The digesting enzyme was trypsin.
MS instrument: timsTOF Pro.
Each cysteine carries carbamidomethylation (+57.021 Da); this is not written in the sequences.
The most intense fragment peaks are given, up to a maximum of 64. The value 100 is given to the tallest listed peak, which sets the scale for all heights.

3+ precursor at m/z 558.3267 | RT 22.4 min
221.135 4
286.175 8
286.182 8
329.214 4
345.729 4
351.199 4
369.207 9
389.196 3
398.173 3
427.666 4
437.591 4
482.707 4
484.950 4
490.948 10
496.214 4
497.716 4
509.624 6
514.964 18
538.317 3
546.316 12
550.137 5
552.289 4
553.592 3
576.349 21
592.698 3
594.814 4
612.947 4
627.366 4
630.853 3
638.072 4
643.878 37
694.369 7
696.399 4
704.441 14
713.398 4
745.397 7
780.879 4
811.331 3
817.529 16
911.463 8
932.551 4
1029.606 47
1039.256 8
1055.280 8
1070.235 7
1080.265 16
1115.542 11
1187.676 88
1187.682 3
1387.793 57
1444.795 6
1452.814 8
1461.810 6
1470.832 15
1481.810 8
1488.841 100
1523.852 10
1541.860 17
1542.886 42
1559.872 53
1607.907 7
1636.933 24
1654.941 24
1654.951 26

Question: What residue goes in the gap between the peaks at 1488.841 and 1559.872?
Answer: Here the gap is 71.031, a match for alanine (A) with its residue mass of 71.037.

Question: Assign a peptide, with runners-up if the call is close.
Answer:
  LATTVSAPDLKSVRSK (0.99)

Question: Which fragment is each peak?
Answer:
286.175,b3
369.207,b4-H2O
576.349,y5
643.878,y12 2+
704.441,y6
817.529,y7
932.551,y8
1029.606,y9
1187.676,y11
1387.793,y13
1470.832,y14-H2O
1488.841,y14
1541.860,y15-H2O
1559.872,y15